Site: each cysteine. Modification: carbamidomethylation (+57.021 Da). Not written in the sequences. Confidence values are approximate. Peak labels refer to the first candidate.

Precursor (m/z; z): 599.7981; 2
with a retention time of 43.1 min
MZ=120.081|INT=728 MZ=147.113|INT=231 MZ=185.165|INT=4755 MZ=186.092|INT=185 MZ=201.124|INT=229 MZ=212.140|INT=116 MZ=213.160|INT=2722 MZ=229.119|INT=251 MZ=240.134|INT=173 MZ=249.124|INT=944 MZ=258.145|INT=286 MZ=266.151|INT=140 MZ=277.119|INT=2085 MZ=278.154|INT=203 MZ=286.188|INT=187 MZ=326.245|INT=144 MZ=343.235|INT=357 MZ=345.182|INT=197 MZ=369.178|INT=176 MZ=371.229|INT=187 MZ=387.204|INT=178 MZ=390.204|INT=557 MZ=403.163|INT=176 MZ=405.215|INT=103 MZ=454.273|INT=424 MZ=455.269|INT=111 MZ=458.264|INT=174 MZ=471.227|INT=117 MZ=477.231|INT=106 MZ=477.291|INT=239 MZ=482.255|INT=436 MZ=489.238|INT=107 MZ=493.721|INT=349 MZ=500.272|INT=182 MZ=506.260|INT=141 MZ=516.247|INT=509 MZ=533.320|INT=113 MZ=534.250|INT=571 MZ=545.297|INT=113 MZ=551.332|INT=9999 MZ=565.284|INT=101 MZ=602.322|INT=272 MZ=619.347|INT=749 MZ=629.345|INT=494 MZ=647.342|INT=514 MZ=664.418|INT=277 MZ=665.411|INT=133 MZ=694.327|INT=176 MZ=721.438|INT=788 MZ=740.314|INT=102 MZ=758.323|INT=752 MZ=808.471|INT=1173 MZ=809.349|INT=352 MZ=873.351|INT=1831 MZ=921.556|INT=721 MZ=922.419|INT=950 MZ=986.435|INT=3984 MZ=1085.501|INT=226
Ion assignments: 147.113 is y1 +K, 278.154 is y2 +M, 758.323 is y6, 873.351 is y7 +D, 986.435 is y8 +I, 493.721 is y8 2+, 1085.501 is y9 +V, 213.160 is b2 +LV, 326.245 is b3 +I, 565.284 is y5-CH4SO, 694.327 is y6-CH4SO, 740.314 is y6-H2O, 809.349 is y7-CH4SO, 534.250 is y9-H2O 2+, 185.165 is a2, 120.081 is imm(F)
ID: LVIDEM[+15.9949]GFMK (strong, 95%)
Modified residues: oxidation on M6 | Matched intensity: 40% | Protein match: Tubulin polyglutamylase TTLL7 (TTLL7, Q6ZT98) | Position in protein: 55-64 | Taxon: Homo sapiens | Precursor neutral mass: 1197.582 Da

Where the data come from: Sample: Homo sapiens. The digestion used trypsin. Fragmentation used: HCD.